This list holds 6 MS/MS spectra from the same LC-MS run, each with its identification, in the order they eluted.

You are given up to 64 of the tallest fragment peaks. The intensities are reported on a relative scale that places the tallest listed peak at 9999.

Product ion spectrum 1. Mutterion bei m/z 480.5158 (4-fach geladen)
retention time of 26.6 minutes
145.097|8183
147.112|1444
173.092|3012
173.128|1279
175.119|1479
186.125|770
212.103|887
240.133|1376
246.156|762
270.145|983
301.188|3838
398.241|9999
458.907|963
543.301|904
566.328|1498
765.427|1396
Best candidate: TASAPTKGSPQKGAAPAPPGK
Est. probability: 90%
Bond coverage: 6 of 20
From protein: Treacle ribosome biosis factor 1 (TCOF1, A0A9L0R8D7)
Residues: 915-935
Peak identities:
147.112: y1
301.188: y3
398.241: y4
566.328: y6
765.427: y9
173.092: b2
186.125: y2-18
145.097: a2
240.133: int. AAP
270.145: int. APT

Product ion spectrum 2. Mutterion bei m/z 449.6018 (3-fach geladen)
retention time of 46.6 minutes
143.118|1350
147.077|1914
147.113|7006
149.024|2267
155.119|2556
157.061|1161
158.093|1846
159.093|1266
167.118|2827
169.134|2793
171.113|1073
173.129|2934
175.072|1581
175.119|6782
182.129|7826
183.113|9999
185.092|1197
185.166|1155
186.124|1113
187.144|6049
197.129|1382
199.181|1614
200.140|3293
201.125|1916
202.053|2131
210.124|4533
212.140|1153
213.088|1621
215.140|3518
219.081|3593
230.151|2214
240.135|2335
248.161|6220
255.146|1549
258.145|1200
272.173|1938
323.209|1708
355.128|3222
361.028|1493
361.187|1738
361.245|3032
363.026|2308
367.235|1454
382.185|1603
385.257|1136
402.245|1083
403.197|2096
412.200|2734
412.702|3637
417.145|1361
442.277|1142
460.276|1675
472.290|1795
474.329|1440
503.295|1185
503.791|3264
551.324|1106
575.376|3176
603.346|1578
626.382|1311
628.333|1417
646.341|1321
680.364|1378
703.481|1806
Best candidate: QVLSSEKTILTK
Est. probability: 99%
Bond coverage: 7 of 11
From protein: Complement C3 (C3, A0A9L0RG95)
Residues: 141-152
Peak identities:
147.113: y1
248.161: y2
361.245: y3
474.329: y4
575.376: y5
460.276: y8^2+
503.791: y9^2+
230.151: y2-18
551.324: y10-18^2+
210.124: b2-18
323.209: b3-18
200.140: a2

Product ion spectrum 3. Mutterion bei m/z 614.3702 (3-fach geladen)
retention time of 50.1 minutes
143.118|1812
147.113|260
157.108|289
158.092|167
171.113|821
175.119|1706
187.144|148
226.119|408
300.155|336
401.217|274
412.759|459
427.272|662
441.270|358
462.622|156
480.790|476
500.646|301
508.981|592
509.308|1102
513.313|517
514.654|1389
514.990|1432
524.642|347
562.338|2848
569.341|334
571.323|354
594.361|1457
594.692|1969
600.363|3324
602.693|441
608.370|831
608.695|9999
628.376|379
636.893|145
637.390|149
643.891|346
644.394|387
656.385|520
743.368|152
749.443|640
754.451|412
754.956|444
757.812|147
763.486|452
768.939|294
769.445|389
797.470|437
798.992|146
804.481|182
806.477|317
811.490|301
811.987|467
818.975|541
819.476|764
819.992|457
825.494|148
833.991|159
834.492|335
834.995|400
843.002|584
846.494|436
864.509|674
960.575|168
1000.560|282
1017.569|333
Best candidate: AVELRVRGPPPRPQLR
Est. probability: 90%
Bond coverage: 7 of 15
From protein: Alpha-1-B glycoprotein (A1BG, F6VJR6)
Residues: 401-416
Peak identities:
175.119: y1
513.313: y4
960.575: y8
480.790: y8^2+
514.654: y13^3+
171.113: b2
300.155: b3
569.341: b5
412.759: b7^2+
441.270: b8^2+
833.991: b15^2+
157.108: y1-18
158.092: y1-17
749.443: y6-17
846.494: y7-17
1000.560: y9-17
628.376: y11-17^2+
864.509: b8-17
656.385: b12-17^2+
768.939: b14-17^2+
143.118: a2
608.370: precursor-18^3+
608.695: precursor-17^3+
226.119: int. PQ
514.990: y13^3+ isotope
769.445: b14-17^2+ isotope

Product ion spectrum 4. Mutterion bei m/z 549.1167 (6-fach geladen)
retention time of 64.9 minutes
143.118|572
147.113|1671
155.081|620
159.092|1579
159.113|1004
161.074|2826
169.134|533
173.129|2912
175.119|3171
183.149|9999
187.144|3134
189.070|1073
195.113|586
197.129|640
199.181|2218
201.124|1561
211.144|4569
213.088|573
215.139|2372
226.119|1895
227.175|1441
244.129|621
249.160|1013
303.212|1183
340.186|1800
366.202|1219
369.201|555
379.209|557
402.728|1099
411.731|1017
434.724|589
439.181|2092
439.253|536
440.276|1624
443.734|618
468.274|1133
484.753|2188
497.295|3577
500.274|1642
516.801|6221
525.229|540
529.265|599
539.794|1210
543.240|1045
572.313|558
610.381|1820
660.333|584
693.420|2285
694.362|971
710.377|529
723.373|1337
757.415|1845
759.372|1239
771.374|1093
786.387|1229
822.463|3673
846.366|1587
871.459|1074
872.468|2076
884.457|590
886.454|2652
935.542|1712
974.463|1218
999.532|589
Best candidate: GMEDKDGLKPIIDKPPEDSQPLEM[+15.9949]LGHRK
Est. probability: 90%
Bond coverage: 13 of 28
From protein: Inter-alpha-trypsin inhibitor heavy chain H1 (ITIH1, A0A9L0S1S1)
Residues: 612-640
Peak identities:
147.113: y1
303.212: y2
440.276: y3
497.295: y4
610.381: y5
757.415: y6
379.209: y6^2+
886.454: y7
443.734: y7^2+
999.532: y8
500.274: y8^2+
366.202: y9^3+
189.070: b2
846.366: b8
974.463: b9
660.333: b18^3+
693.420: y6-64
822.463: y7-64
411.731: y7-64^2+
434.724: y7-18^2+
935.542: y8-64
468.274: y8-64^2+
539.794: y9-18^2+
161.074: a2
340.186: int. PLE
439.181: int. PPED
439.253: int. PIID

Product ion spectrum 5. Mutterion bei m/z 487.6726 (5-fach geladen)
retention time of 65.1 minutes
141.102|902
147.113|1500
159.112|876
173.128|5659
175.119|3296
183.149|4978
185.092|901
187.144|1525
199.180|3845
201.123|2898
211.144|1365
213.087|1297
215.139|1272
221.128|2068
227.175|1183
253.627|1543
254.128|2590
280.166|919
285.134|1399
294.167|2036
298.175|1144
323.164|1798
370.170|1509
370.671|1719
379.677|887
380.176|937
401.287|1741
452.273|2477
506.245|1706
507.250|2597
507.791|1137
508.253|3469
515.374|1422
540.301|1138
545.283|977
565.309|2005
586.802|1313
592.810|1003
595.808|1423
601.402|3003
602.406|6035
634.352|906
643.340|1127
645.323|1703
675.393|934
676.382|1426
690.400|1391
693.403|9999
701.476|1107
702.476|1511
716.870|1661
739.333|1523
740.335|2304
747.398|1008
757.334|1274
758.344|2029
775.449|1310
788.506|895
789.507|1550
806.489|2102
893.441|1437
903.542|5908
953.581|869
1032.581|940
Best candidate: VTFHNKGAHPLSIEPIGVRFSK
Est. probability: 90%
Bond coverage: 7 of 21
From protein: Ceruloplasmin (CP, F6PQ46)
Residues: 462-483
Peak identities:
147.113: y1
693.403: y6
806.489: y7
903.542: y8
452.273: y8^2+
1032.581: y9
201.123: b2
545.283: b10^2+
675.393: y6-18
676.382: y6-17
507.791: y9-18^2+
173.128: a2
280.166: int. PLS-18
298.175: int. PLS
540.301: int. PLSIE

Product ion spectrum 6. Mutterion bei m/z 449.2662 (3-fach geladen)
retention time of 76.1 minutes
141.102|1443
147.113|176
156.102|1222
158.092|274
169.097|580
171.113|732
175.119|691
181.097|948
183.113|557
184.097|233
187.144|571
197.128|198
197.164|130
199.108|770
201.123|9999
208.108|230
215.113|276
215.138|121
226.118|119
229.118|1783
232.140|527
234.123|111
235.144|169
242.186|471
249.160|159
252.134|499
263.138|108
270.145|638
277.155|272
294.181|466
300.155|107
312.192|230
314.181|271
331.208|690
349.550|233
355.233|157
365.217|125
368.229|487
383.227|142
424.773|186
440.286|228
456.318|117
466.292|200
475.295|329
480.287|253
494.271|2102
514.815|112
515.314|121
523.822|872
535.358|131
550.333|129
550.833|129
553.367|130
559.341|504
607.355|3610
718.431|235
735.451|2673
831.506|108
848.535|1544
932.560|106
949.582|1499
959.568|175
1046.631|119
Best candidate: DIAPTLKLYVGR
Est. probability: 99%
Bond coverage: 10 of 11
From protein: Haptoglobin (LOC100067869, F6XWM5)
Residues: 176-187
Peak identities:
175.119: y1
232.140: y2
331.208: y3
494.271: y4
607.355: y5
735.451: y6
368.229: y6^2+
848.535: y7
424.773: y7^2+
949.582: y8
475.295: y8^2+
1046.631: y9
523.822: y9^2+
349.550: y9^3+
559.341: y10^2+
229.118: b2
300.155: b3
158.092: y1-17
215.113: y2-17
314.181: y3-17
718.431: y6-17
831.506: y7-17
932.560: y8-17
466.292: y8-18^2+
514.815: y9-18^2+
550.333: y10-18^2+
201.123: a2
141.102: int. AP-28
169.097: int. AP
171.113: int. PT-28
181.097: int. PT-18
187.144: int. TL-28
197.128: int. TL-18
199.108: int. PT
215.138: int. TL
235.144: int. YV-28
242.186: int. LK
249.160: int. LY-28
252.134: int. APT-18
263.138: int. YV
270.145: int. APT
277.155: int. LY
294.181: int. PTL-18
312.192: int. PTL
383.227: int. IAPT
440.286: int. PTLK
456.318: int. TLKL
553.367: int. PTLKL
515.314: y9-18^2+ isotope
550.833: y10-18^2+ isotope

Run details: Derived from Equus caballus. The proteins had been digested by trypsin. Precursor fragmentation: HCD.